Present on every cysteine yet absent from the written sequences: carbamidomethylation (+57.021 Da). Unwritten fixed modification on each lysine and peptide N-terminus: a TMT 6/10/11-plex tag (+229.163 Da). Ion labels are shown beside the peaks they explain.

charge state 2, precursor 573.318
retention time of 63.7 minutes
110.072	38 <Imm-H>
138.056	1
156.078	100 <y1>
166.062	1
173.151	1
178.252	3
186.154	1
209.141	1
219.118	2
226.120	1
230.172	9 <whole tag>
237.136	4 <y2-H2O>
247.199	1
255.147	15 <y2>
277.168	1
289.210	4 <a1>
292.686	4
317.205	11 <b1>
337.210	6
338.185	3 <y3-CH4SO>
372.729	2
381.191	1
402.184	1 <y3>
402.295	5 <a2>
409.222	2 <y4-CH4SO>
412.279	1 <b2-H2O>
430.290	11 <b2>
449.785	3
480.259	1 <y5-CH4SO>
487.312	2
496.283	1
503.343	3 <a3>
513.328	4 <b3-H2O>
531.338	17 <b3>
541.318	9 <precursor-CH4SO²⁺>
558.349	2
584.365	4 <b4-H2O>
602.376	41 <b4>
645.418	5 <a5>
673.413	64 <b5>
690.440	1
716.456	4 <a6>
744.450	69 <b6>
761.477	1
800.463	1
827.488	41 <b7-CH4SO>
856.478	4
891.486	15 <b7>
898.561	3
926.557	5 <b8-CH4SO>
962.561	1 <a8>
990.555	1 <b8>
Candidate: SITAAAM[Oxidation]VH
Confidence: confident
Mods: oxidation on M7
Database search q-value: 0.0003
Protein match: CO dehydrogenase/acetyl-CoA synthase delta subunit, TIM barrel (Dhaf_2793, B8FX98)
Taxon: Desulfitobacterium hafniense
Neutral mass: 1144.621 Da
Termini: one end was not made by the enzyme
Stretches of unproven order: none

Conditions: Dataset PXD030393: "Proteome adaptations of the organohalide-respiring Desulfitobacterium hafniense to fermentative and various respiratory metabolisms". The sample originates from Desulfitobacterium hafniense DCB-2. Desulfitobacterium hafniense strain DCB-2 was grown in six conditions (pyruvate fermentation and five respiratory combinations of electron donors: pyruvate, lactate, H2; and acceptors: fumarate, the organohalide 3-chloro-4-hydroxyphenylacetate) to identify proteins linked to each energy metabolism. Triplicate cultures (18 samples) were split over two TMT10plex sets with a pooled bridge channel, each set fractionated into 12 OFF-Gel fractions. The digesting enzyme was trypsin. Setup: Orbitrap Fusion Lumos, HCD.